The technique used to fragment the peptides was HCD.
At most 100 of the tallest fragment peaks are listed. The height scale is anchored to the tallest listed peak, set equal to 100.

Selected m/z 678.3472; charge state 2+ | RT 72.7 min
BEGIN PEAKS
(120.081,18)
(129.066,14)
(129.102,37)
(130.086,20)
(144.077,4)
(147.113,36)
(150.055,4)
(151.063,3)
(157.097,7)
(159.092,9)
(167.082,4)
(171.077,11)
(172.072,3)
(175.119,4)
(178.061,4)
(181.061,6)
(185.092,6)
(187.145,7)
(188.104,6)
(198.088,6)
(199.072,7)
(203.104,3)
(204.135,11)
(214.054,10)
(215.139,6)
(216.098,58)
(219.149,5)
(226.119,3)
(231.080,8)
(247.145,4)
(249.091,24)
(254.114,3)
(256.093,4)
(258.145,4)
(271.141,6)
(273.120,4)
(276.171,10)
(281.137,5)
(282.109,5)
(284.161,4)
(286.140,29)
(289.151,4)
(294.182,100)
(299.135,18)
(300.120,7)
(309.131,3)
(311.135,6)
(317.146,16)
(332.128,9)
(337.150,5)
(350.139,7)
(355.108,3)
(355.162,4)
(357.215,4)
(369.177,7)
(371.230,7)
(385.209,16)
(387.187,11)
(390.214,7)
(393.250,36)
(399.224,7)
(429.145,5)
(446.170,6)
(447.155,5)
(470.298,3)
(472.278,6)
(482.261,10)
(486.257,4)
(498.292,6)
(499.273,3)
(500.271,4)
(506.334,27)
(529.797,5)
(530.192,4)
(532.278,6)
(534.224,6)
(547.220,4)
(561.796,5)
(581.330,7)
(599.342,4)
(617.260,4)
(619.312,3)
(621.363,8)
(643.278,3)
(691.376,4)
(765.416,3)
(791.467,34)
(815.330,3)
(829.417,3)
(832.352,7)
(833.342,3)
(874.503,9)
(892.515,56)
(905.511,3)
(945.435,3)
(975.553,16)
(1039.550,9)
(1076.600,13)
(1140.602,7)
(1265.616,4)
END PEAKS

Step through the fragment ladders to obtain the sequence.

A precursor at m/z 678.3472 with charge 2+ means a neutral mass of 1354.680 Da.

In the y series, reading runs from the C-terminus and begins at water plus a proton (19.018):
y1 147.113: +128.095 = K
y2 294.182: +147.069 = F
y3 393.250: +99.068 = V
y4 506.334: +113.084 = L/I
y5 621.363: +115.029 = D
y7 791.467: +170.104 = a gap (could be A + V, or G + L/I, in either order)
y8 892.515: +101.048 = T
y9 1039.550: +147.035 = M(+15.99)
y10 1140.602: +101.052 = T
From the last y ion to the intact peptide (MH+): 215.09 = a gap (could be N + T, or Q + S, in either order)

In the b series, reading runs from the N-terminus and begins at a proton (1.007):
b2 216.098: +215.091 = a gap (could be N + T, or Q + S, in either order)
b3 317.146: +101.048 = T

Together the steps give [215.091 Da]TM[+15.9949]T[170.104 Da]DLVFK, with each open stretch written as its mass. Any L could be I.

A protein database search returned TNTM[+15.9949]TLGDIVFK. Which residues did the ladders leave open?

215.091: TN, 215.091 by calculation
170.104: LG, 170.106 by calculation
Its calculated mass is 1354.680 Da, and the precursor gives 1354.680.

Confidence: 0.99
Matched peaks:
- 120.081: immonium F
- 129.102: y1-H2O
- 130.086: y1-NH3
- 147.113: y1
- 187.145: internal TL-CO
- 188.104: a2
- 198.088: b2-H2O
- 199.072: b2-NH3
- 215.139: internal TL
- 216.098: b2
- 219.149: internal VF-CO
- 231.080: internal TM[+15.9949]-H2O
- 247.145: internal VF
- 249.091: internal TM[+15.9949]
- 276.171: y2-H2O
- 286.140: internal LGD
- 289.151: a3
- 294.182: y2
- 299.135: b3-H2O
- 300.120: b3-NH3
- 317.146: b3
- 332.128: internal TM[+15.9949]T-H2O
- 350.139: internal TM[+15.9949]T
- 385.209: internal GDIV
- 387.187: internal TLGD
- 393.250: y3
- 399.224: internal LGDI
- 446.170: b4-H2O
- 447.155: b4-NH3
- 506.334: y4
- 547.220: b5-H2O
- 561.796: y10-H2O++
- 619.312: y11-NH3++
- 621.363: y5
- 791.467: y7
- 832.352: b8-H2O
- 833.342: b8-NH3
- 874.503: y8-H2O
- 892.515: y8
- 945.435: b9-H2O
- 975.553: y9-CH4SO
- 1039.550: y9
- 1076.600: y10-CH4SO
- 1140.602: y10